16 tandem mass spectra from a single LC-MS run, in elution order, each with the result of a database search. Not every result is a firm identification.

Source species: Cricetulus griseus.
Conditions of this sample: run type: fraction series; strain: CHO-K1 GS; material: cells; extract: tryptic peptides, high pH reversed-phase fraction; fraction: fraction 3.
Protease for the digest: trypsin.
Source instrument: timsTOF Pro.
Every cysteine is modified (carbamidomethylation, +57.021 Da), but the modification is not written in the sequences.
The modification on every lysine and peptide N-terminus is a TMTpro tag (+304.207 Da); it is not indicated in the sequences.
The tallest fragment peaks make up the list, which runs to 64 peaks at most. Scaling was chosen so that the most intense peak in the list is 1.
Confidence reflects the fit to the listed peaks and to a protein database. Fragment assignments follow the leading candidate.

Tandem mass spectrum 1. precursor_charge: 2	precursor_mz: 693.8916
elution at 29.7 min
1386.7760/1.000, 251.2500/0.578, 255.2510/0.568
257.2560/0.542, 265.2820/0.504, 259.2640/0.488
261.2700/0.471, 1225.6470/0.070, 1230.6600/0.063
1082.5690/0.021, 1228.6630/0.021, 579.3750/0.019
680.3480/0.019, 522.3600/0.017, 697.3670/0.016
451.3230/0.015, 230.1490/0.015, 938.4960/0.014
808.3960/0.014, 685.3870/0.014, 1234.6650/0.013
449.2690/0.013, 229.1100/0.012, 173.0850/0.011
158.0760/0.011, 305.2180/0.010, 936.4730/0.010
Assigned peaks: 451.3230 [y1+] | 522.3600 [y2+] | 579.3750 [y3+] | 449.2690 [b2+] | 680.3480 [b5+] | 808.3960 [b6+] | 936.4730 [b8+] | 685.3870 [precursor-NH3++] | 305.2180 [cleaved tag]
Putative peptide: GSSGSQGAK 0.90

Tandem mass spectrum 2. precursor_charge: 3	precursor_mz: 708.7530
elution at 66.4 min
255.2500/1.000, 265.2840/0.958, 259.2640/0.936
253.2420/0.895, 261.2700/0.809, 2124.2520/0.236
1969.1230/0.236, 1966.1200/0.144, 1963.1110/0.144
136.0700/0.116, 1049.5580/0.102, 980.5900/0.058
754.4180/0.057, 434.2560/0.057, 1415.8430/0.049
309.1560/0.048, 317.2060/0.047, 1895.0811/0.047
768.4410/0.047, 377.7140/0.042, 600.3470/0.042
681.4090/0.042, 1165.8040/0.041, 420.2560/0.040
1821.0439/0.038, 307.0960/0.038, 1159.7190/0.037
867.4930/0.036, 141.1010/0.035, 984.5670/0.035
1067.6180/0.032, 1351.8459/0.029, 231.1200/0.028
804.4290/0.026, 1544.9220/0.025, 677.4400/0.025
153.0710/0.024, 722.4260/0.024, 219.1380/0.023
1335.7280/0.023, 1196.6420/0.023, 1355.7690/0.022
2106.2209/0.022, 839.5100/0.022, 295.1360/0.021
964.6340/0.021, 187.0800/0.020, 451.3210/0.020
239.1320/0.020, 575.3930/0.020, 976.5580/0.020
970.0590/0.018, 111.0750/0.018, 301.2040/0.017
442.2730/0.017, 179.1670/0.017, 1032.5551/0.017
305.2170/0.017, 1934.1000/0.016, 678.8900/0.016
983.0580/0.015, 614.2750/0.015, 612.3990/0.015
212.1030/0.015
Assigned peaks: 451.3210 [y1+] | 681.4090 [y3+] | 768.4410 [y4+] | 1032.5551 [y6+] | 964.6340 [b3+] | 722.4260 [b8++] | 2124.2520 [precursor+] | 305.2170 [cleaved tag]
Putative peptide: KVQAGTYSTEK 0.90
Source protein: Neuroguidin (Ngdn, G3HDG3)
Taxon: Cricetulus griseus

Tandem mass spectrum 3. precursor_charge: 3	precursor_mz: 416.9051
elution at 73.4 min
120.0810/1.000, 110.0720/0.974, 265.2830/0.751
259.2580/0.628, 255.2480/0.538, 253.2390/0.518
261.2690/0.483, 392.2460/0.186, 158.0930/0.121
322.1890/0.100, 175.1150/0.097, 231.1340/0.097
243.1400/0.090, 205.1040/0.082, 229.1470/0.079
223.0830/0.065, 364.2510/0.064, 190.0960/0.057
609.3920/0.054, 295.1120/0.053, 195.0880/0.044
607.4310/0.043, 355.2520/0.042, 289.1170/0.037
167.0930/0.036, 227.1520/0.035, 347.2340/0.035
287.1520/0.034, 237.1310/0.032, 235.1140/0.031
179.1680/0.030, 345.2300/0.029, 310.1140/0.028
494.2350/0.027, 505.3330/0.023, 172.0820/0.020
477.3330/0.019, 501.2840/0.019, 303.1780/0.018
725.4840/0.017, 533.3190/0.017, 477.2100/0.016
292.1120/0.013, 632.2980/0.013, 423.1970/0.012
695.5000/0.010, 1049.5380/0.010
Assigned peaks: 322.1890 [y2+] | 494.2350 [y4+] | 392.2460 [b1+] | 505.3330 [b2+] | 158.0930 [y1-NH3+] | 477.2100 [y4-NH3+] | 364.2510 [a1+] | 477.3330 [a2+] | 310.1140 [int. HGD] | 423.1970 [int. LHGD] | 110.0720 [imm(H)] | 120.0810 [imm(F)]
Putative peptide: SLLHGDFR 0.90

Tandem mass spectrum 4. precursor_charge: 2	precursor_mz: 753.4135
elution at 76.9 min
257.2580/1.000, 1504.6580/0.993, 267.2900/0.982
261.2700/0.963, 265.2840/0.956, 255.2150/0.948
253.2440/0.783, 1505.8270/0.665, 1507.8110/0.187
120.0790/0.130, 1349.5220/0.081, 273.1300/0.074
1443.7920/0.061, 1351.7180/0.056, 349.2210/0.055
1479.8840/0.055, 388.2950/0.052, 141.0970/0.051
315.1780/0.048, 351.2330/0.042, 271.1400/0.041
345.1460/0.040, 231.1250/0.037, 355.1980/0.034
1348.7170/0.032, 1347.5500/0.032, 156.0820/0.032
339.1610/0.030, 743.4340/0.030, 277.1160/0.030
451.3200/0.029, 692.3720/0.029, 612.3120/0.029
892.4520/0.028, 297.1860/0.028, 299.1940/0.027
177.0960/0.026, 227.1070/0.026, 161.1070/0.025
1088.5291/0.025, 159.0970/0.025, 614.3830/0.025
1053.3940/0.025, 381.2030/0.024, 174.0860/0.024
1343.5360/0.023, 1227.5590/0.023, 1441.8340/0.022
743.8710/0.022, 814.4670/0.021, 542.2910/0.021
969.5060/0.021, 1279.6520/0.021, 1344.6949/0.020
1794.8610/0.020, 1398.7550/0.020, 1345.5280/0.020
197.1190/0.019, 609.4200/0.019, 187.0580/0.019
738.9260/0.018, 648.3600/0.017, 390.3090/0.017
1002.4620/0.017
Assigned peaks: 451.3200 [y1+] | 614.3830 [y2+] | 814.4670 [y4+] | 1088.5291 [y6+] | 692.3720 [b3+] | 892.4520 [b5+] | 1505.8270 [precursor+]
Putative peptide: LNCAEYK 0.90
Source protein: RIKEN cDNA 1810030O07 gene (CXHXorf38, G3GSG6)
Taxon: Cricetulus griseus

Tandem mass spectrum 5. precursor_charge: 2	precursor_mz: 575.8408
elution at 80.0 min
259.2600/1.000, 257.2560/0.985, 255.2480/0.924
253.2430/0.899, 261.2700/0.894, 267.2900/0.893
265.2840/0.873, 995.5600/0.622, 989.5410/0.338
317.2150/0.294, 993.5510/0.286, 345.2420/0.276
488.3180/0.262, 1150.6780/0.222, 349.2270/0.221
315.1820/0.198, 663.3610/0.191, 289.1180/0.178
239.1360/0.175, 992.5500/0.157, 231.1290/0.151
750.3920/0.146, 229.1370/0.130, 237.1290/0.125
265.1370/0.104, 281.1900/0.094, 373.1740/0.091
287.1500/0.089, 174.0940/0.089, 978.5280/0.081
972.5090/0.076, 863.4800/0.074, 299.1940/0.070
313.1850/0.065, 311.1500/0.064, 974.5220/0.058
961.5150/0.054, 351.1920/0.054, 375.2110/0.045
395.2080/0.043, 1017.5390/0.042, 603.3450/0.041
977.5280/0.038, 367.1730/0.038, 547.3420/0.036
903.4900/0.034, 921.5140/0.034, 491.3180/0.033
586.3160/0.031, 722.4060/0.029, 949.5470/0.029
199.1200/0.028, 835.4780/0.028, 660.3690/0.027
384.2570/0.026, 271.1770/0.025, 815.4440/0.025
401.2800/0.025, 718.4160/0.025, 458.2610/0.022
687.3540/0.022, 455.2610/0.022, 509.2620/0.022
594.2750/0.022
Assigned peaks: 401.2800 [y3+] | 488.3180 [y4+] | 603.3450 [y5+] | 660.3690 [y6+] | 491.3180 [b2+] | 663.3610 [b4+] | 750.3920 [b5+] | 863.4800 [b6+] | 271.1770 [y2-NH3+] | 384.2570 [y3-NH3+] | 586.3160 [y5-NH3+] | 835.4780 [a6+] | 1150.6780 [precursor+]
Putative peptide: SVGDSLLR 0.90
Source protein: Cation-independent mannose-6-phosphate receptor (Igf2r, A0A8C2MX50)
Taxon: Cricetulus griseus

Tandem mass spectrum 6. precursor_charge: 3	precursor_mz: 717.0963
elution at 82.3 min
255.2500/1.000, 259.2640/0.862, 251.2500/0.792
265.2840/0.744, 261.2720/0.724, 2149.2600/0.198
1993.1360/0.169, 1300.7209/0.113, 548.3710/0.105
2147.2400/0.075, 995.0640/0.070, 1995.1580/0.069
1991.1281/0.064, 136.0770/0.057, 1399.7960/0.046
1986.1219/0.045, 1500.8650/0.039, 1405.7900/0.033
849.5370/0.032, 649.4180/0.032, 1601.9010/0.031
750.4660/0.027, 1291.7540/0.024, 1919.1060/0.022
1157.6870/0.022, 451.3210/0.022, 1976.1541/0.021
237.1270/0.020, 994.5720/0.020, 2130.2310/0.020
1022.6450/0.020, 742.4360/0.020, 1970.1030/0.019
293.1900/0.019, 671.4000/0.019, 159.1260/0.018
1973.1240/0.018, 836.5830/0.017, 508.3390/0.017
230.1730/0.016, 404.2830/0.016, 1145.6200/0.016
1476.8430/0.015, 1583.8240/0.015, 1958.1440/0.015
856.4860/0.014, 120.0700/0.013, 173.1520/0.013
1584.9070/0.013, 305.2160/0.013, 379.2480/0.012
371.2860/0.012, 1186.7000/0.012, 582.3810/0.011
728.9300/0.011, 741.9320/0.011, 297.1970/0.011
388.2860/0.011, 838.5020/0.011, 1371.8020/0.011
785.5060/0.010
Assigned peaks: 451.3210 [y1+] | 548.3710 [y2+] | 649.4180 [y3+] | 750.4660 [y4+] | 849.5370 [y5+] | 404.2830 [b1+] | 836.5830 [b2+] | 1022.6450 [b4+] | 1300.7209 [b6+] | 1399.7960 [b7+] | 1500.8650 [b8+] | 1601.9010 [b9+] | 741.9320 [b8-H2O++] | 1371.8020 [a7+] | 2149.2600 [precursor+] | 136.0770 [imm(Y)] | 305.2160 [cleaved tag]
Putative peptide: VKGEYDVTTPK 0.90
Likely also present: KVYYENAYGK (3+, m/z 716.41): 508.3390 [y2+] | 671.4000 [y3+] | 742.4360 [y4+] | 856.4860 [y5+] | 1291.7540 [b5+] | 1405.7900 [b6+]

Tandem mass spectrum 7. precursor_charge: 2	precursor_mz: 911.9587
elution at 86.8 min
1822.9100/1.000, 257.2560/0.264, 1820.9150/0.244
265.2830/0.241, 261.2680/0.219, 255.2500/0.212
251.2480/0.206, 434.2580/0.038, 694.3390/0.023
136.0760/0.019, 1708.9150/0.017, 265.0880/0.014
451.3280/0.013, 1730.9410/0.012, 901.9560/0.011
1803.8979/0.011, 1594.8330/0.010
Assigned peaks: 451.3280 [y1+] | 434.2580 [b1+] | 1822.9100 [precursor+] | 136.0760 [imm(Y)]
Putative peptide: EPYMCVQCK 0.90

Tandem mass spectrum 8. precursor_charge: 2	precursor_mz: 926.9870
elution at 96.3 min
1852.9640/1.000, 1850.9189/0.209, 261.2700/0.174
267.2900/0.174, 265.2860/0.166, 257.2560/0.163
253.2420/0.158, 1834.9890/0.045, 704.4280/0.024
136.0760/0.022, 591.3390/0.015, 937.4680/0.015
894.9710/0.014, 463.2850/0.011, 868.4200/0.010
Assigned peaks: 937.4680 [y4+] | 463.2850 [b2+] | 591.3390 [b4+] | 704.4280 [b5+] | 1852.9640 [precursor+] | 136.0760 [imm(Y)]
Putative peptide: SAAGLPDYYCK 0.90

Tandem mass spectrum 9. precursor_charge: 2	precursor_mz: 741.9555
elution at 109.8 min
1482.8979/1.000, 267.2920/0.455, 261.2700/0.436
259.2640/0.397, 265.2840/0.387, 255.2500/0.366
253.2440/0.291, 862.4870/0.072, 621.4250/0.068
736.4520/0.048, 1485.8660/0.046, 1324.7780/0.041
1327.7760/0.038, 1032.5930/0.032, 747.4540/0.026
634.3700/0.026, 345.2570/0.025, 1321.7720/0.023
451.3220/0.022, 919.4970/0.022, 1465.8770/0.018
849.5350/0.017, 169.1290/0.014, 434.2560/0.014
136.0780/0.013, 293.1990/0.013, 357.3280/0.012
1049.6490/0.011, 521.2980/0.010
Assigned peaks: 451.3220 [y1+] | 621.4250 [y3+] | 736.4520 [y4+] | 849.5350 [y5+] | 1049.6490 [y7+] | 434.2560 [b1+] | 521.2980 [b2+] | 634.3700 [b3+] | 747.4540 [b4+] | 862.4870 [b5+] | 919.4970 [b6+] | 1032.5930 [b7+] | 1482.8979 [precursor+]
Putative peptide: ESILDGLK 0.60; or ESLIDGIK 0.30
I/L variants: identical fragment masses.

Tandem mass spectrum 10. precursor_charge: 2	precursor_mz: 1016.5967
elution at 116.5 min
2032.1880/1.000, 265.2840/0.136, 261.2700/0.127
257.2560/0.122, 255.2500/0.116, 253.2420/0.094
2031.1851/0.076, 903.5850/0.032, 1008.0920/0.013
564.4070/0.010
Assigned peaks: 564.4070 [y2+] | 903.5850 [y5+] | 1008.0920 [precursor-NH3++] | 2032.1880 [precursor+]
Putative peptide: VAPLSNAGDPEIIK 0.60

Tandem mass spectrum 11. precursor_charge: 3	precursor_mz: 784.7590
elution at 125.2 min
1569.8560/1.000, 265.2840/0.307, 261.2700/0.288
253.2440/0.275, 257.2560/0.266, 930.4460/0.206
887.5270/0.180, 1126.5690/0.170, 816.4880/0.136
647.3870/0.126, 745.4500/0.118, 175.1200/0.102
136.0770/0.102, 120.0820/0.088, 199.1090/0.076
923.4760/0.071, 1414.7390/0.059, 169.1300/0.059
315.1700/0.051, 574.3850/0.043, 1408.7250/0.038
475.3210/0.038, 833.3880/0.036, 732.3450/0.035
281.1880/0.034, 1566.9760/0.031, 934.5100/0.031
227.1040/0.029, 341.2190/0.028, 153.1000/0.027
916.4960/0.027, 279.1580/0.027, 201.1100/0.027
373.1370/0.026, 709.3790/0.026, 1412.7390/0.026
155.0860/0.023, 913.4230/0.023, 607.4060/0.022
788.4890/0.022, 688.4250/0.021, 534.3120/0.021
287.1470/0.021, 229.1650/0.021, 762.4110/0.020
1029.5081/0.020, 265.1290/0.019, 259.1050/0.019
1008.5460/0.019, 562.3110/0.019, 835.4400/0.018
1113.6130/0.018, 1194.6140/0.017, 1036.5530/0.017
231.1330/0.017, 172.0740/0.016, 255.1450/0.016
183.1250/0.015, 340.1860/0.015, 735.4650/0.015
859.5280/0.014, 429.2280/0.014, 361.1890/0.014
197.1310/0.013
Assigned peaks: 175.1200 [y1+] | 732.3450 [y8+] | 833.3880 [y9+] | 930.4460 [y10+] | 1029.5081 [y11+] | 1126.5690 [y12+] | 475.3210 [b2+] | 574.3850 [b3+] | 688.4250 [b4+] | 745.4500 [b5+] | 816.4880 [b6+] | 887.5270 [b7+] | 1113.6130 [b9+] | 913.4230 [y10-NH3+] | 788.4890 [a6+] | 859.5280 [a7+] | 340.1860 [int. PEL]
Putative peptide: GIVNGAAPELPVPTGGPMAGSR 0.99
Source protein: Vacuolar proton pump subunit B (Atp6v1b2, A0A061IQ35)
Taxon: Cricetulus griseus

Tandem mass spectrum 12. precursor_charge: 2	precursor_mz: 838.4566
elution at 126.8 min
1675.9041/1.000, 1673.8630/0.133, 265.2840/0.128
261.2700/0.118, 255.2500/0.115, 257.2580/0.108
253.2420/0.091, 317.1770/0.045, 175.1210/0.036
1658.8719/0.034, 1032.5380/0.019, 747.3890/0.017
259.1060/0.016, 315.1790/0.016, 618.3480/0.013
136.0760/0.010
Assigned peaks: 175.1210 [y1+] | 618.3480 [b3+] | 747.3890 [b4+] | 1032.5380 [b6+] | 1675.9041 [precursor+]
Putative peptide: NAQEWVEQVIR 0.90
Source protein: Torsin-1A-interacting protein 1 (Tor1aip1, A0A9J7G567)
Taxon: Cricetulus griseus

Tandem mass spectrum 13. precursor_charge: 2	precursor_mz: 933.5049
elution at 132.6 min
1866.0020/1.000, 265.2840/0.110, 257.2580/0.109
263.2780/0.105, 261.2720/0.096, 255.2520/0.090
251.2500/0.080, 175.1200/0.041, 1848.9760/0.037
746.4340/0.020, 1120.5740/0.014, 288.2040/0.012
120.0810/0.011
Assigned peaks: 175.1200 [y1+] | 288.2040 [y2+] | 1120.5740 [y9+] | 746.4340 [b4+] | 1866.0020 [precursor+] | 120.0810 [imm(F)]
Putative peptide: VNLDSQQFLNDLR 0.90

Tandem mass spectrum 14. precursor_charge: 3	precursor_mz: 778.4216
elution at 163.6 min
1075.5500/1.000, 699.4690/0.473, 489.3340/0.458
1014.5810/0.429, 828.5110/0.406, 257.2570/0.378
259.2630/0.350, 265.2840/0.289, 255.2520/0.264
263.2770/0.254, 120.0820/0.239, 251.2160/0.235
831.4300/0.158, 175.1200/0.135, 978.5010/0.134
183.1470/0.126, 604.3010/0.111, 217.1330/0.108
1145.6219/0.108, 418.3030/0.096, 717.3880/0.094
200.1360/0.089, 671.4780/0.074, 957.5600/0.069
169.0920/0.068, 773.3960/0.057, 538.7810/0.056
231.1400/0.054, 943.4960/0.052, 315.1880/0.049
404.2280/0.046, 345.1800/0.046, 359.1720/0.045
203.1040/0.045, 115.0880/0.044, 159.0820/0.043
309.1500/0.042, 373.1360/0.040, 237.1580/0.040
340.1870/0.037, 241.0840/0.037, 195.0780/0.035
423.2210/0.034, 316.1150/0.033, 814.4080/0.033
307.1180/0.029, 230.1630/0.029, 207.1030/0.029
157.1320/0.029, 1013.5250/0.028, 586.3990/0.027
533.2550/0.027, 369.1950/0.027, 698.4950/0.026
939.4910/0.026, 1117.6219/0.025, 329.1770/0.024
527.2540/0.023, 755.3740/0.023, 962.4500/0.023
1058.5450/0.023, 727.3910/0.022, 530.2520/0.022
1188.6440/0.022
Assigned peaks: 175.1200 [y1+] | 404.2280 [y3+] | 604.3010 [y5+] | 717.3880 [y6+] | 831.4300 [y7+] | 978.5010 [y8+] | 1075.5500 [y9+] | 1188.6440 [y10+] | 418.3030 [b1+] | 489.3340 [b2+] | 586.3990 [b3+] | 699.4690 [b4+] | 828.5110 [b5+] | 957.5600 [b6+] | 1014.5810 [b7+] | 1145.6219 [b8+] | 814.4080 [y7-NH3+] | 1058.5450 [y9-NH3+] | 671.4780 [a4+] | 1117.6219 [a8+] | 316.1150 [int. EEG] | 340.1870 [int. PLE] | 359.1720 [int. PFN] | 120.0820 [imm(F)]
Putative peptide: IAPLEEGMLPFNLAETQR 0.99

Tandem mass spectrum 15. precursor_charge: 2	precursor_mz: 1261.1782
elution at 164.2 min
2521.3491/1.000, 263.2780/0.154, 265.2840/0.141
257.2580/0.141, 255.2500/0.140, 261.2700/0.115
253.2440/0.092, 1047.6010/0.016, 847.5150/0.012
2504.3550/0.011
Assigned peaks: 847.5150 [b6+] | 1047.6010 [b8+] | 2521.3491 [precursor+]
Putative peptide: SLAASLAEPDFVMTDFAK 0.60

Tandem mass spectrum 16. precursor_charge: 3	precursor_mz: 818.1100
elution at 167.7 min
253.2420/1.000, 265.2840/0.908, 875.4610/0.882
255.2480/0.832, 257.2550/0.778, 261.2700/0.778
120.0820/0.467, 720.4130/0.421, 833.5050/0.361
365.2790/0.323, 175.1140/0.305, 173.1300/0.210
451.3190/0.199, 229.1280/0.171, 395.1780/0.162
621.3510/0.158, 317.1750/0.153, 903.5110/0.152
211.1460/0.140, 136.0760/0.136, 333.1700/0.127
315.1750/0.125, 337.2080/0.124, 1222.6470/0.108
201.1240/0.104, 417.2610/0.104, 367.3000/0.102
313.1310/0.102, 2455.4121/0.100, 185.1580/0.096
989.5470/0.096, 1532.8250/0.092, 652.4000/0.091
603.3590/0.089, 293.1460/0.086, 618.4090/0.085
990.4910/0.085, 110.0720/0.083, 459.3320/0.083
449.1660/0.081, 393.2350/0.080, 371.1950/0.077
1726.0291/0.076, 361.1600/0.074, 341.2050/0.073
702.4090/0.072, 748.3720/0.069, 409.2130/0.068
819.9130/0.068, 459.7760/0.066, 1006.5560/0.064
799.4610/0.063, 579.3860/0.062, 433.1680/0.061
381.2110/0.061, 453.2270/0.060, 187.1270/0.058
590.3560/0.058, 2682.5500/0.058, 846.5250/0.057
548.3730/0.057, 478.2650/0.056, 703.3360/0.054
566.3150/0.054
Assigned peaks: 333.1700 [y5++] | 875.4610 [y7+] | 1532.8250 [y13+] | 621.3510 [b4+] | 720.4130 [b5+] | 833.5050 [b6+] | 1222.6470 [b10+] | 417.2610 [y3-H2O+] | 702.4090 [b5-H2O+] | 989.5470 [b8-H2O+] | 120.0820 [imm(F)]
Putative peptide: GSATVISSQSIEIPLDDIFR 0.90